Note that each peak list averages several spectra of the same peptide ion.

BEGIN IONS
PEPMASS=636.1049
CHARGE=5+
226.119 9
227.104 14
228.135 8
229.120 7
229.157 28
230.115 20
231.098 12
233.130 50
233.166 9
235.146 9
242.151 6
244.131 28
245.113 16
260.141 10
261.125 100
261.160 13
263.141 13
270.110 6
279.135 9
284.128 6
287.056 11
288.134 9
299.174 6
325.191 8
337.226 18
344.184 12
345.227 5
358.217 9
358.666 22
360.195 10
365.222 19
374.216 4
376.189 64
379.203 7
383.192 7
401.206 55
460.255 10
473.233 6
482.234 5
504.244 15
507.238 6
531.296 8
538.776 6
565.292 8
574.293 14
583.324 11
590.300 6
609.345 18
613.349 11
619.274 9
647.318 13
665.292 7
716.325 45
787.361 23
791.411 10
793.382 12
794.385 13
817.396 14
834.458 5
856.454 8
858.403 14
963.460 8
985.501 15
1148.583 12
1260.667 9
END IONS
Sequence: LGTADRYADLALMIANAEENWAAPDEAER - 90%
Chemical formula: C136H210N38O48S
Monoisotopic mass: 3175.4880 Da
Peak labels: 325.191 = b4-18; 358.666 = y6^2; 473.233 = b9-18^2; 482.234 = b9^2; 504.244 = y4; 538.776 = b10^2; 565.292 = b11-18^2; 574.293 = b11^2; 619.274 = y5; 716.325 = y6; 787.361 = y7; 858.403 = y8; 963.460 = b9; 1260.667 = b12

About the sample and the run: Species: Escherichia coli. Fragmented using HCD.